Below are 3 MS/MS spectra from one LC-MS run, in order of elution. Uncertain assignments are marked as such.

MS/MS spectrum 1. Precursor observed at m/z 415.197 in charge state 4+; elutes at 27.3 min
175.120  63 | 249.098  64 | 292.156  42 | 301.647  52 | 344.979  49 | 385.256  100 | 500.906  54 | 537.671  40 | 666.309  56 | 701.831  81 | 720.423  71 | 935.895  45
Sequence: TGPAGSEYRHPGASDR - fairly confident
PTMs: none; Taxon: Mus musculus
Marked peaks:
m/z 701.831: y13++
m/z 175.120: y1+
m/z 666.309: y12++
m/z 301.647: y6++

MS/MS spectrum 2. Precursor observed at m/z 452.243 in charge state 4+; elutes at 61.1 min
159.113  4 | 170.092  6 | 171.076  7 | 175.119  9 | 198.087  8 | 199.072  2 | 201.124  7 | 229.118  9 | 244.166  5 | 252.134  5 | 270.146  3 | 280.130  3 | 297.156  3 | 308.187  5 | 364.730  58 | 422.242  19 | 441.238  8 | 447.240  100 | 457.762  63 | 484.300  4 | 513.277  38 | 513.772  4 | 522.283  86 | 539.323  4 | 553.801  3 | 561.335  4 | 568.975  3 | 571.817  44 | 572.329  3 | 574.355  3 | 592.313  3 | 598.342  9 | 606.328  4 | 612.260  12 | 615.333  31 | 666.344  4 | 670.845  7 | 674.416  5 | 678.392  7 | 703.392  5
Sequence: SVVDLPNSAPDITGHKR - doubtful
Marked peaks:
m/z 175.119: y1+
m/z 598.342: y5+
m/z 703.392: y13++
m/z 159.113: a2+

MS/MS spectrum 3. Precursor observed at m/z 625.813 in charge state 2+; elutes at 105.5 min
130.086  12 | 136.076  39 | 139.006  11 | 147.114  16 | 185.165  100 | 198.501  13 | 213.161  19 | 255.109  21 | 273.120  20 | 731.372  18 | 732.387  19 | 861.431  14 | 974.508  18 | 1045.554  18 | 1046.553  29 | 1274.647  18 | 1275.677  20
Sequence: not identified

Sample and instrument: The specimen is from Mus musculus. Proteins were digested with trypsin. Note that the data were acquired on Orbitrap Exploris 480 with HCD fragmentation.